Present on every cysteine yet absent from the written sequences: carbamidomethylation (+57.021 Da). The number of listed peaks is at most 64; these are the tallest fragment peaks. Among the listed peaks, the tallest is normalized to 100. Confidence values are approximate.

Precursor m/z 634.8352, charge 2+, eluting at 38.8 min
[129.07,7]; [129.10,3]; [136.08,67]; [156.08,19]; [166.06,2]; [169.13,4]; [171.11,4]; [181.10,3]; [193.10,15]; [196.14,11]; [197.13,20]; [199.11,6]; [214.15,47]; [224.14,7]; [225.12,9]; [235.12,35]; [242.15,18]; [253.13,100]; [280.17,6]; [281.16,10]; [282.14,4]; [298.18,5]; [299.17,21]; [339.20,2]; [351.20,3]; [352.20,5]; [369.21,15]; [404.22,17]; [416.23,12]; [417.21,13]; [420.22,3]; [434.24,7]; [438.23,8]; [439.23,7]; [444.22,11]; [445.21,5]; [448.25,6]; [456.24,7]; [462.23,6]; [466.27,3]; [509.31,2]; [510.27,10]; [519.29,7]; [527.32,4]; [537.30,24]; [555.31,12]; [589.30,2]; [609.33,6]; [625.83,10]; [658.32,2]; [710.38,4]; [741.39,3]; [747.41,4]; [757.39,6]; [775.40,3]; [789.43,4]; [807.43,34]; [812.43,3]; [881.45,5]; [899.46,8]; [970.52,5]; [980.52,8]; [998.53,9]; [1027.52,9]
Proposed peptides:
1. QIGYPTVASVPH [99%]
Modifications: none | Elemental formula: C58H89N15O17 | Monoisotopic mass: 1267.6561 Da | Share of listed intensity explained: 78% | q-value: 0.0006 | Source protein: Large ribosomal subunit protein uL10 (RPLP0, P05388) | Protein positions: 228-239 | Taxon: Homo sapiens | Precursor neutral mass: 1267.656 Da | Peptide ends: one end was not made by the enzyme | Residues whose order the peaks leave open: Q1-I2
Marked peaks:
- 136.08: Imm-Y
- 156.08: y1
- 169.13: int(VP-CO)
- 171.11: int(IG)
- 181.10: int(PT-H2O)
- 197.13: int(VP)
- 199.11: int(PT)
- 214.15: a2
- 224.14: b2-H2O
- 225.12: b2-NH3
- 235.12: y2-H2O
- 242.15: b2
- 253.13: y2
- 280.17: int(PTV-H2O)
- 281.16: b3-H2O
- 282.14: b3-NH3
- 298.18: int(PTV)
- 299.17: b3
- 352.20: y3
- 369.21: int(PTVA)
- 404.22: y8^2
- 434.24: a4
- 439.23: y4
- 444.22: b4-H2O
- 445.21: b4-NH3
- 456.24: int(PTVAS)
- 462.23: b4
- 510.27: y5
- 555.31: int(PTVASV)
- 609.33: y6
- 625.83: p-H2O^2
- 710.38: y7
- 741.39: b7-H2O
- 789.43: y8-H2O
- 807.43: y8
- 812.43: b8-H2O
- 899.46: b9-H2O
- 998.53: b10-H2O
- 1027.52: y10

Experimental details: Species of origin: Homo sapiens. The study asks whether arginines in the RG-rich regions of the human RNA-binding protein PRRC2B are methylated. HA-tagged PRRC2B was immunoprecipitated from transfected HEK 293T cells, digested with chymotrypsin and analysed by LC-MS/MS to map methylated arginines. Sample conditions: strain: HEK 293T; extract: chymotrypsin digest. Digestion of the proteins employed chymotrypsin. Note that the data were acquired on Q Exactive with HCD fragmentation.